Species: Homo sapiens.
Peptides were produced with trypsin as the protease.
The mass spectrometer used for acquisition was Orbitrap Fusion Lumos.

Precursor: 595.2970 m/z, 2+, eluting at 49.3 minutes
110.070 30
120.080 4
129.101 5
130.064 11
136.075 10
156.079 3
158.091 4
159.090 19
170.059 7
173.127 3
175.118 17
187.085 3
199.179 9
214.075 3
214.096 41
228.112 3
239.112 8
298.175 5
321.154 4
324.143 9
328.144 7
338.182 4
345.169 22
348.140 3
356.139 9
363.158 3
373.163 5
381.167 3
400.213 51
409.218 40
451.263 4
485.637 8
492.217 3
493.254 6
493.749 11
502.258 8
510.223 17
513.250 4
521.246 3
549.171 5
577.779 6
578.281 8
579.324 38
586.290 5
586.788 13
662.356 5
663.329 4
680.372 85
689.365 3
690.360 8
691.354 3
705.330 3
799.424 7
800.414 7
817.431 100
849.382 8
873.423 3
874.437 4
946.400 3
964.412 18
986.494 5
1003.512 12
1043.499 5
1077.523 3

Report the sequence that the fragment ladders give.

The precursor, m/z 595.2970 with charge state 2+, has neutral mass 1188.579 Da.

Here is the y series, read from the C-terminus and starting from water plus a proton (19.018):
y1 175.118: +156.100 = R
y2 338.182: +163.064 = Y
y3 451.263: +113.081 = L/I
y(n) 579.324: +128.061 = perhaps Q, or A + G (order unknown)
y(n) 680.372: +101.048 = T
y(n) 817.431: +137.059 = H
y(n) 1003.512: +186.081 = W
Subtract the last y ion from the whole peptide (MH+): 186.07 = W

b series, N-terminal end first, starting from the mass of a proton (1.007):
b2 373.163: +372.156 = maybe W + W
b3 510.223: +137.060 = H

Result: WWHT{128.061}LYR, incomplete where a mass is shown. Any L could be I.

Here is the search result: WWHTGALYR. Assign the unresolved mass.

The gap of 128.061 is GA, calculated 128.059.
Calculated mass 1188.583 Da; observed 1188.579 Da.

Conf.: 0.99
Fragment annotation: 175.118: y1, 338.182: y2, 451.263: y3, 579.324: y5, 680.372: y6, 817.431: y7, 409.218: y7²⁺, 1003.512: y8, 502.258: y8²⁺, 373.163: b2, 510.223: b3, 158.091: y1-NH3, 321.154: y2-NH3, 662.356: y6-H2O, 799.424: y7-H2O, 400.213: y7-H2O²⁺, 493.254: y8-H2O²⁺, 493.749: y8-NH3²⁺, 492.217: b3-H2O, 345.169: a2, 586.290: prec-H2O²⁺, 586.788: prec-NH3²⁺, 239.112: int(HT), 324.143: int(WH), 110.070: imm H, 136.075: imm Y, 159.090: imm W